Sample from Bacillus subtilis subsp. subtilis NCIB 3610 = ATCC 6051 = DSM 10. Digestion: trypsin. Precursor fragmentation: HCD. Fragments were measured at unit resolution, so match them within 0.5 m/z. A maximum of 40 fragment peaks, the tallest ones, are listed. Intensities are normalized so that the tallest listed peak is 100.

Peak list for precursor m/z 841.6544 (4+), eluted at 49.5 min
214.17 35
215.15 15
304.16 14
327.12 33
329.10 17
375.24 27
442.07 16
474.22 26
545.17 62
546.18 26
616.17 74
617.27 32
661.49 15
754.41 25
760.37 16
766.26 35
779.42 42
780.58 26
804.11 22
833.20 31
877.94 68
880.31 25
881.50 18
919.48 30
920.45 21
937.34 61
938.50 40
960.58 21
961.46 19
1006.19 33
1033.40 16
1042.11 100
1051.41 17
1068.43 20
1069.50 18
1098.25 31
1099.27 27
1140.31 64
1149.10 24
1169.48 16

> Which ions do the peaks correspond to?
214.17  b2
304.16  y2
327.12  b3
375.24  y3
474.22  y4
545.17  y5
546.18  y5 isotope
616.17  y6
617.27  y6 isotope
754.41  b14^2
766.26  b21^3
779.42  y7
780.58  y7 isotope
804.11  b15^2
880.31  y8
881.50  y8 isotope
937.34  y9
938.50  y9 isotope
1006.19  b18^2
1051.41  y10-NH3
1068.43  y10
1098.25  b20^2
1169.48  y11

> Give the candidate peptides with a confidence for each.
VNLIGEHTDYNGGHVFPC[+57.0215]ALTMGTYAAVAER
Posterior probability: 99%

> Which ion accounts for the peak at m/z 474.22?
The ion at m/z 474.22 is y4, corresponding to the last 4 residues (VAER), charge 1+.

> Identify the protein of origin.
Galactokinase (galK, P39574), residues 28 to 58.